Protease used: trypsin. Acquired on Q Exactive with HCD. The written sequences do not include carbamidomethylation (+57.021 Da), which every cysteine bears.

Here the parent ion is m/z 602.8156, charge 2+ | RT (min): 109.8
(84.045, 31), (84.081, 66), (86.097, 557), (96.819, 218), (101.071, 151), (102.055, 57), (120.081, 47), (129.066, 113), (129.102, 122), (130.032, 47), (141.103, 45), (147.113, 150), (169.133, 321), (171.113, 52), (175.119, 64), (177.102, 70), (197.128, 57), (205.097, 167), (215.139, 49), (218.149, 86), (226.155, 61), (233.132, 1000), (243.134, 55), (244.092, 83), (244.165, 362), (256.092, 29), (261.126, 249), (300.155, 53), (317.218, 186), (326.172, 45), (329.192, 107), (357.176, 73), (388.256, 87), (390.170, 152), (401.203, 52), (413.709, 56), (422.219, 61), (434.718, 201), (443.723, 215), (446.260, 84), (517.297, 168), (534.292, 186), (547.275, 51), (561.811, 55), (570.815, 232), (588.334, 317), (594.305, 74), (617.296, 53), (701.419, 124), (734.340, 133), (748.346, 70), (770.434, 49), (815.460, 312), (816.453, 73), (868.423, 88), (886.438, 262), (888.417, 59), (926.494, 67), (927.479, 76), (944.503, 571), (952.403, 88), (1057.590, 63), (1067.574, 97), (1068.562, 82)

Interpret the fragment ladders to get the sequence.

With m/z 602.8156 and charge 2+, the precursor has a neutral mass of 1203.617 Da.

y ladder (C-terminus first), start = water + proton (19.018):
y1 147.113: +128.095 = K
y3 317.218: +170.105 = possibly A + V, or G + L/I (order not shown)
y4 446.260: +129.042 = E
y5 517.297: +71.037 = A
y6 588.334: +71.037 = A
y7 701.419: +113.085 = L/I
y8 815.460: +114.041 = N
y9 944.503: +129.043 = E
y10 1057.590: +113.087 = L/I
Gap between the last y ion and the whole peptide (MH+): 147.03 = M(+15.99)

For the b series, read from the N-terminus and start from a proton (1.007):
b2 261.126: +260.119 = possibly L/I + M(+15.99), or P + Y (order not shown)
b3 390.170: +129.044 = E
b5 617.296: +227.126 = possibly A + R, or L/I + N, or Q + V (order not shown)
b(n) 888.417: +271.121 = possibly D + R (order not shown)
Difference between MH+ less water and the last b ion: 298.20 = residues left unassigned

Partial sequence: M(+15.99)LENLAAE<gap 170.105>K. Read L as L or I.

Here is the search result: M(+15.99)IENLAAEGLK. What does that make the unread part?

GL accounts for the 170.105 gap (calc. 170.106).
The peptide's calculated mass is 1203.617 Da.

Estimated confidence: 0.99
Annotated peaks:
| m/z | ion |
|---|---|
| 233.132 | a2 |
| 944.503 | y9 |
| 86.097 | immonium L/I |
| 588.334 | y6 |
| 815.460 | y8 |
| 261.126 | b2 |
| 570.815 | prec-64^2 |
| 317.218 | y3 |
| 517.297 | y5 |
| 390.170 | b3 |
| 147.113 | y1 |
| 701.419 | y7 |
| 129.102 | y1-18 |
| 446.260 | y4 |
| 927.479 | y9-17 |
| 594.305 | prec-17^2 |
| 357.176 | int(IEN) |
| 926.494 | y9-18 |
| 84.081 | immonium K-17 |
| 1057.590 | y10 |
| 888.417 | b8 |
| 102.055 | immonium E |
| 197.128 | b2-64 |
| 243.134 | int(IE) |
| 300.155 | int(EGL) |
| 617.296 | b5 |
| 171.113 | int(GL) |
| 215.139 | int(IE-28) |
| 326.172 | b3-64 |
| 84.045 | immonium E-18 |
Probably co-isolated: GADTGLEIVGM(+15.99)NSTSDPK, charge 3, m/z 603.28; its peaks: b2 129.066, b3 244.092, y2 244.165, y5 547.275, y7 748.346, y9 952.403